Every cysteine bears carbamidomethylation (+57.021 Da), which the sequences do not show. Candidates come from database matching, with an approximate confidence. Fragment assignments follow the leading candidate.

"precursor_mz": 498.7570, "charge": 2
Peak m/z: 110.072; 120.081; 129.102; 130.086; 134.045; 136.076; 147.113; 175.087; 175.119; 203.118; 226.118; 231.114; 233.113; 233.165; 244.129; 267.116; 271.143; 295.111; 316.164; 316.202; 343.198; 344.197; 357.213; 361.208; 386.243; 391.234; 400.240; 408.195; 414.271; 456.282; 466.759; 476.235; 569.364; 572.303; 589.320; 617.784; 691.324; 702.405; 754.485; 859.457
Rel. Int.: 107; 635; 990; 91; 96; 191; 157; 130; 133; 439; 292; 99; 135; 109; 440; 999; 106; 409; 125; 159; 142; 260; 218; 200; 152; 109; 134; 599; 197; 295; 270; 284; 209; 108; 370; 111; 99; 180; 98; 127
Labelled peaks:
- 134.045: y(1) +D
- 233.113: y(2) +V
- 361.208: y(3) +K
- 476.235: y(4) +D
- 589.320: y(5) +I
- 702.405: y(6) +I
- 295.111: b(2) +M(ox)F
- 408.195: b(3) +I
- 343.198: y(3)-H2O
- 231.114: b(2)-CH4SO
- 344.197: b(3)-CH4SO
- 267.116: a(2)
- 466.759: precursor-CH4SO^2
- 244.129: internal-DK
- 357.213: internal-IDK
- 456.282: internal-IDKV
- 120.081: imm F
What it could be:
1) M(ox)FIIDKVD (0.99)
Modifications: oxidation on M1
Formula: C45H73N9O14S
Intensity explained: 56%
Bond coverage: 6 of 7
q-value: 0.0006
From protein: Sarcoplasmic/endoplasmic reticulum calcium ATPase 1 (Atp2a1, Q8R429)
Organism: Mus musculus
Observed mass: 995.499 Da
Termini: one end was not made by the enzyme
Residues whose order the peaks leave open: M1-F2

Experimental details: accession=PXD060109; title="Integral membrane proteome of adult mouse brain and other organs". The sample originates from Mus musculus. The sample: genotype: wild type; material: skeletal muscle; extract: integral membrane fraction (carbonate-extracted); time: adult. Proteolytic enzyme: trypsin.